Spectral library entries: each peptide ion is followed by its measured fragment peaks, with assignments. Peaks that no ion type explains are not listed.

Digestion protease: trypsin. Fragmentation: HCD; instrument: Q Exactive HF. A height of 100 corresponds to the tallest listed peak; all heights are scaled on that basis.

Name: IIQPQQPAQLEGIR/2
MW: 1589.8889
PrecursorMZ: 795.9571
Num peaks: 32
101.072 75 Imm-Q
102.056 4 Imm-E
175.119 26 y1+
198.124 8 internal-QP-CO
199.181 71 a2+
226.119 50 internal-QP
227.176 42 b2+
242.150 15 internal-IQ
257.125 11 internal-QQ
297.156 4 internal-QPA
337.224 3 b3-H2O+
345.225 21 y3+
354.178 52 internal-QPQ
355.234 23 b3+
442.254 5 y8++
474.268 8 y4+
497.278 7 y9-H2O++
561.307 5 y10-H2O++
587.352 10 y5+
610.324 9 y11-NH3++
618.839 32 y11++
673.863 41 y12-H2O++
715.410 5 y6+
786.449 5 y7+
883.500 93 y8+
994.532 5 y9-NH3+
1011.559 22 y9+
1122.590 4 y10-NH3+
1139.618 8 y10+
1236.672 100 y11+
1347.704 5 y12-NH3+
1364.731 4 y12+
Match confidence: high

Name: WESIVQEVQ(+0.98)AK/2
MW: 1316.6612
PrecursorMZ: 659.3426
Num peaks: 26
101.072 12 Imm-Q
102.056 11 Imm-E
129.103 30 y1-H2O+
130.087 14 y1-NH3+
147.113 22 y1+
159.092 100 Imm-W
200.140 7 y2-H2O+
201.124 24 y2-NH3+
218.150 23 y2+
288.134 31 a2+
316.129 38 b2+
329.182 17 y3-H2O+
347.193 16 y3+
357.177 20 internal-VQE
385.151 15 b3-H2O+
403.161 17 b3+
446.261 21 y4+
486.220 7 internal-QEVQ(+0.98)
557.293 13 y5-H2O+
575.304 16 y5+
686.334 11 y6-NH3+
703.362 16 y6+
802.430 36 y7+
915.515 11 y8+
1002.547 47 y9+
1131.589 12 y10+
Match confidence: high

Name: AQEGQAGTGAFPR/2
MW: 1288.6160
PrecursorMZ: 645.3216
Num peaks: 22
101.071 23 Imm-Q
102.055 19 Imm-E
112.087 11 Imm-R-NH3
120.081 28 Imm-F
175.119 60 y1+
183.077 40 b2-NH3+
200.103 100 b2+
255.145 16 y2-NH3+
272.172 34 y2+
297.119 18 internal-QEG-H2O
315.130 15 internal-QEG
329.146 11 b3+
368.157 13 b4-H2O+
386.167 10 b4+
419.240 9 y3+
547.299 23 y5+
705.368 66 y7+
776.405 71 y8+
904.464 12 y9+
961.485 58 y10+
1072.520 12 y11-H2O+
1090.527 63 y11+
Match confidence: high

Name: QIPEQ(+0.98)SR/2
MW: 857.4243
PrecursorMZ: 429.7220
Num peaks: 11
102.055 9 Imm-E
158.093 8 y1-NH3+
175.119 31 y1+
214.155 71 a2+
224.140 13 b2-H2O+
242.150 10 b2+
262.151 18 y2+
309.148 56 y5++
391.194 10 y3+
520.237 14 y4+
617.289 100 y5+
Match confidence: high